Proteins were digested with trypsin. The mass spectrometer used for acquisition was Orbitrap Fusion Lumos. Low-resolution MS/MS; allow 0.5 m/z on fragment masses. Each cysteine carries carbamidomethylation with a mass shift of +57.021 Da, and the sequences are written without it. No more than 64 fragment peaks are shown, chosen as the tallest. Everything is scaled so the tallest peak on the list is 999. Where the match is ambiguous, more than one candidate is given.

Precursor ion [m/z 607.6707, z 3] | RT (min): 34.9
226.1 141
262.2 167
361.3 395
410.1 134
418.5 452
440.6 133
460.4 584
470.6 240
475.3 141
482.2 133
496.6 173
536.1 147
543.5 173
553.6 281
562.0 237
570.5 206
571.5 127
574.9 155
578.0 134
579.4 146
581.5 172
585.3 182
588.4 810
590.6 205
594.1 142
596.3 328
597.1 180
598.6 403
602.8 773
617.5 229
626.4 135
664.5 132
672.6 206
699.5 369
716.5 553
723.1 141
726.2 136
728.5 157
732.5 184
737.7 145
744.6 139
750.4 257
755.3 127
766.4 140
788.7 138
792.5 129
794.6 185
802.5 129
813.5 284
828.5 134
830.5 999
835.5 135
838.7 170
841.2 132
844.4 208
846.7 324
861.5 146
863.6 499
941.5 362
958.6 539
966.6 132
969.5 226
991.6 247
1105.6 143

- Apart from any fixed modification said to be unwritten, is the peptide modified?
  No, none.

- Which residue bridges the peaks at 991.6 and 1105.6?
  A difference of 114.0 is observed; it matches asparagine (N), residue mass 114.0.

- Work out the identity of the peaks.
  y2 = 262.2 | y3 = 361.3 | y4 = 460.4 | b4 = 475.3 | b9²⁺ = 496.6 | b10²⁺ = 553.6 | y5 = 588.4 | b11²⁺ = 617.5 | b12-H2O²⁺ = 672.6 | y6 = 716.5 | b7-H2O = 732.5 | b7 = 750.4 | y7-NH3 = 813.5 | y7 = 830.5 | y15²⁺ = 846.7 | b8 = 863.6 | y8 = 958.6 | b9 = 991.6 | b10 = 1105.6

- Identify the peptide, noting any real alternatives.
  KAFKSSTIQNQQVVSR (confidence 99%)

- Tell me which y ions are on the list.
  y2, y3, y4, y5, y6, y7, y8 and y15.

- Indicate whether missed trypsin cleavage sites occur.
  2 skipped, after K1 and K4.

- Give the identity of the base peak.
  m/z 830.5 is due to y7, that is, the last 7 residues (NQQVVSR), charge 1+.

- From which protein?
  Wiskott-Aldrich syndrome protein family member (LOC110074267, A0ABM5EVC0), residues 99 to 114.